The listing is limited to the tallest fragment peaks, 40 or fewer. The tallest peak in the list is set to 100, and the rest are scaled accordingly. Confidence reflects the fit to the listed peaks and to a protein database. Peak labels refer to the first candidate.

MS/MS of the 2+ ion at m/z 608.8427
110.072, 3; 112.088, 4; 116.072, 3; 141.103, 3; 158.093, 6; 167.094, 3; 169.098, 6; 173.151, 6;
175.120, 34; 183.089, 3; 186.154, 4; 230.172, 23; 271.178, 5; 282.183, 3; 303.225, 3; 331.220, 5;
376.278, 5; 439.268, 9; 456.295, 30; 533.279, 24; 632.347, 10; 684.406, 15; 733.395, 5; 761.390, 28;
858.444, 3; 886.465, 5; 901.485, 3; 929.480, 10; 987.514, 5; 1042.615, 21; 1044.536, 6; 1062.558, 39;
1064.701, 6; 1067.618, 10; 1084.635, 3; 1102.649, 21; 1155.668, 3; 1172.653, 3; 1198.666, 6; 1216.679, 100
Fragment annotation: 175.120 (y1 +R) | 456.295 (y4 +PAL) | 684.406 (y6 +VE) | 886.465 (y8 +SD) | 331.220 (b1 +(+229.16)-T) | 533.279 (b3 +SD) | 632.347 (b4 +V) | 761.390 (b5 +E) | 858.444 (b6 +P) | 929.480 (b7 +A) | 158.093 (y1-NH3) | 271.178 (y2-NH3) | 439.268 (y4-NH3) | 303.225 (a1) | 733.395 (a5) | 901.485 (a7) | 1216.679 (precursor) | 282.183 (internal PAL) | 112.088 (imm. R-NH3) | 230.172 (tag ion)
Putative peptide: (+229.16)-TSDVEPALR
Est. probability: 99%
Mods: a TMT 6/10/11-plex tag on the N-terminus; Monoisotopic mass: 1215.6662 Da; Precursor mass error: +3.8 ppm; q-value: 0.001; Neutral mass: 1215.671 Da

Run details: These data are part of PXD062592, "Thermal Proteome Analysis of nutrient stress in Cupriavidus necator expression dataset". The sample was taken from Cupriavidus necator H16. Sample details: strain: H16; material: cells. Digestion of the proteins employed trypsin. These spectra were measured on Q Exactive. These are deconvoluted peaks, so an ion of higher charge, the precursor included, can appear at its 1+ m/z.